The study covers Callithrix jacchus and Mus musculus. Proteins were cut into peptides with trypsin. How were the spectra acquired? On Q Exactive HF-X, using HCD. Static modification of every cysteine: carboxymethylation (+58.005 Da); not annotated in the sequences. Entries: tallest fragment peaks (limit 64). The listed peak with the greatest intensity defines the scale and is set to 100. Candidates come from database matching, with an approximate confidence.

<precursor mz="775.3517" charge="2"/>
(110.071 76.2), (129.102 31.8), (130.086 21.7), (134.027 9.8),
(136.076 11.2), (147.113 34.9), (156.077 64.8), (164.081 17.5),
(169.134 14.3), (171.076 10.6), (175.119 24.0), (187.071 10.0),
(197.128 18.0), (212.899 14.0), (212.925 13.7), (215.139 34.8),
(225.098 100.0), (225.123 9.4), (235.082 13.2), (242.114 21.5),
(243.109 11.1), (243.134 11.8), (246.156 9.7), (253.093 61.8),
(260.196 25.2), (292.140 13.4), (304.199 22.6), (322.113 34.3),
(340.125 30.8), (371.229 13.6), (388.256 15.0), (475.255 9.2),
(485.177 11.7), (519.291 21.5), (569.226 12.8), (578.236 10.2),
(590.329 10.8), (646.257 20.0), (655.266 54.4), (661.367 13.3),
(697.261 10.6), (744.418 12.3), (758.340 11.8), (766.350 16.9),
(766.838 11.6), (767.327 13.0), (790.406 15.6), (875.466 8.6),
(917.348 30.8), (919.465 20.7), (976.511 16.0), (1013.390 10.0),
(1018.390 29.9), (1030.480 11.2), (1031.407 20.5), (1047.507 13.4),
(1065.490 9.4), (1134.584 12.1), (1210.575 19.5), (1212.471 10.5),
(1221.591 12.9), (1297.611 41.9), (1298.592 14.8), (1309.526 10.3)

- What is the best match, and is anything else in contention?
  {"DHSYQEEAAMQLK": "very high"}

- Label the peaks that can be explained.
  a2 at 225.10, immonium H at 110.07, b2 at 253.09, y11 at 1297.61, y1 at 147.11, b3-H2O at 322.11, y1-H2O at 129.10, b3 at 340.13, y2 at 260.20, y1-NH3 at 130.09, y4 at 519.29, y8 at 919.47, b9 at 1031.41, y10 at 1210.58, prec-H2O(2+) at 766.35, y7 at 790.41, y3 at 388.26, y3-NH3 at 371.23, y9 at 1047.51, y6 at 661.37, b2-H2O at 235.08, b4-H2O at 485.18, prec-NH3(2+) at 766.84, immonium Y at 136.08, y9-NH3 at 1030.48, y5 at 590.33, b9-H2O at 1013.39

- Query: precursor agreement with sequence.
  Calculated m/z: 775.3512; error: +0.6 ppm.

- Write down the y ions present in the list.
  y1, y2, y3, y4, y5, y6, y7, y8, y9, y10 and y11.

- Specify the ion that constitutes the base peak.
  The m/z 225.098 peak is a2, meaning the first 2 residues (DH), charge 1+, minus CO.

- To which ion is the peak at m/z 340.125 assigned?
  What appears at m/z 340.125 is b3, namely the first 3 residues (DHS), charge 1+.